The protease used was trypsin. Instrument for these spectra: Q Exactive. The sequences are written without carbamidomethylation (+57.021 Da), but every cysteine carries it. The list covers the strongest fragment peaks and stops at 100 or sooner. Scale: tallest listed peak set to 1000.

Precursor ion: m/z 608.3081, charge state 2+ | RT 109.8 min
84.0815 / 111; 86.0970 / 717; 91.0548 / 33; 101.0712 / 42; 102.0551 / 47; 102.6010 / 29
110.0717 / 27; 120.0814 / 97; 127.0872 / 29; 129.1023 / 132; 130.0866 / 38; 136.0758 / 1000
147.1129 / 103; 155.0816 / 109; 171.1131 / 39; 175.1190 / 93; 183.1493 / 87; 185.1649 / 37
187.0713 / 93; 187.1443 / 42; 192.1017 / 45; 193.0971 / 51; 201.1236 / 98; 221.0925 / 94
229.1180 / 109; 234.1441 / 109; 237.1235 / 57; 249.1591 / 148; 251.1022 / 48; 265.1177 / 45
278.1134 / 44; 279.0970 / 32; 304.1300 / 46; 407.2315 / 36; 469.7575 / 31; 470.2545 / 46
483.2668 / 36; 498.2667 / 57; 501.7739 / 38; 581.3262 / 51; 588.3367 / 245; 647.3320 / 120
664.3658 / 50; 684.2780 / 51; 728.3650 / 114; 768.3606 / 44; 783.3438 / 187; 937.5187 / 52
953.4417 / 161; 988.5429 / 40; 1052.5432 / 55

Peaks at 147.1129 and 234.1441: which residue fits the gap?
Difference 87.0312, in line with serine (S) (residue mass 87.0320).

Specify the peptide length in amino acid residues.
Residues: 11.

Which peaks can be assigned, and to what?
147.1129 y1 +K, 234.1441 y2 +S, 581.3262 y5 +VTF, 728.3650 y6 +M(+15.99), 469.7575 y8²⁺ +PI, 498.2667 y9²⁺ +G, 1052.5432 y10 +G, 221.0925 b2 +YG, 278.1134 b3 +G, 129.1023 y1-H2O, 130.0866 y1-NH3, 664.3658 y6-CH4SO, 988.5429 y10-CH4SO, 193.0971 a2, 127.0872 GP-CO internal, 155.0816 GP internal, 201.1236 VT internal, 84.0815 imm(K-NH3), 86.0970 imm(L/I), 120.0814 imm(F), 136.0758 imm(Y)

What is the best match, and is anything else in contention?
* YGGPIM(+15.99)VTFSK (99%)